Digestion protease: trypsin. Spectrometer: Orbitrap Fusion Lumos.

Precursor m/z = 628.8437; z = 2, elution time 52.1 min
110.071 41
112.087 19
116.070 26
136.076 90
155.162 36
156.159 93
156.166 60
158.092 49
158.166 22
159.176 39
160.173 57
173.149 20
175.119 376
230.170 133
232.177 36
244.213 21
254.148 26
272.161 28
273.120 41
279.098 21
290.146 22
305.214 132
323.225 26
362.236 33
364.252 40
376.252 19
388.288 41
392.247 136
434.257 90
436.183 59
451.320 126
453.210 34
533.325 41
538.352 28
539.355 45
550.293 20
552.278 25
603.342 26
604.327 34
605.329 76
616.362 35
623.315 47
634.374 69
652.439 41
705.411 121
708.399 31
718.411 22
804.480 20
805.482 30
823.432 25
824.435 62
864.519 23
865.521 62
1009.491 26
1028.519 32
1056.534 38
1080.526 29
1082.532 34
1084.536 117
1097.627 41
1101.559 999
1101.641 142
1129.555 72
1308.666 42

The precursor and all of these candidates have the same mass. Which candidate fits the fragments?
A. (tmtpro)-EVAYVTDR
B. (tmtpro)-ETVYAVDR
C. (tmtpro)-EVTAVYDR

Option C. For the b and y ions, the match counts are 5 for A, 6 for B and 11 for C.

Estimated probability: 0.99
Assignments: {"Imm-R-NH3": 112.087, "Imm-Y": 136.076, "y_1-NH3": 158.092, "y_1": 175.119, "int(VTA-H2O)": 254.148, "int(VTA)": 272.161, "y_2-NH3": 273.120, "y_2": 290.146, "cleaved tag": 305.214, "b_1": 434.257, "y_3-NH3": 436.183, "y_3": 453.210, "b_2": 533.325, "y_4": 552.278, "b_3-H2O": 616.362, "y_5": 623.315, "b_3": 634.374, "b_4": 705.411, "b_5": 804.480, "y_7": 823.432}